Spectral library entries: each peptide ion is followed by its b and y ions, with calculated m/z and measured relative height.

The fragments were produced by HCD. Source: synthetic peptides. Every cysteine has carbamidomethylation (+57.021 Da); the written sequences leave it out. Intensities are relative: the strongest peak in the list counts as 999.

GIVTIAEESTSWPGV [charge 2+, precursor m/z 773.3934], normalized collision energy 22
(171.113, 24) <b2>
(270.181, 30) <b3>
(272.160, 999) <y3>
(371.229, 50) <b4>
(458.240, 70) <y4>
(484.313, 66) <b5>
(555.350, 40) <b6>
(646.320, 25) <y6>
(684.393, 53) <b7>
(733.352, 55) <y7>
(813.435, 41) <b8>
(862.394, 60) <y8>
(900.467, 45) <b9>
(991.437, 25) <y9>
(1062.474, 46) <y10>

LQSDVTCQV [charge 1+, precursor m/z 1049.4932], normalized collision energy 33
(242.150, 999) <b2>
(246.145, 318) <y2>
(329.182, 165) <b3>
(406.175, 336) <y3>
(444.209, 608) <b4>
(507.223, 144) <y4>
(543.277, 217) <b5>
(644.325, 132) <b6>
(804.356, 80) <b7>

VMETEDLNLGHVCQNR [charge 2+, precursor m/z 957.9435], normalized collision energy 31
(175.119, 98) <y1>
(231.116, 206) <b2>
(289.162, 80) <y2>
(360.159, 136) <b3>
(417.220, 95) <y3>
(461.206, 39) <b4>
(577.251, 512) <y4>
(605.809, 137) <y10^2+>
(663.323, 88) <y11^2+>
(676.320, 333) <y5>
(705.276, 150) <b6>
(727.844, 84) <y12^2+>
(778.368, 215) <y13^2+>
(813.378, 407) <y6>
(818.360, 35) <b7>
(842.889, 238) <y14^2+>
(870.400, 999) <y7>
(908.409, 197) <y15^2+>
(932.403, 38) <b8>
(983.484, 467) <y8>
(1045.487, 92) <b9>
(1097.527, 591) <y9>
(1210.611, 326) <y10>
(1239.567, 96) <b11>
(1325.638, 317) <y11>
(1338.636, 87) <b12>
(1454.681, 177) <y12>
(1555.728, 99) <y13>
(1684.771, 37) <y14>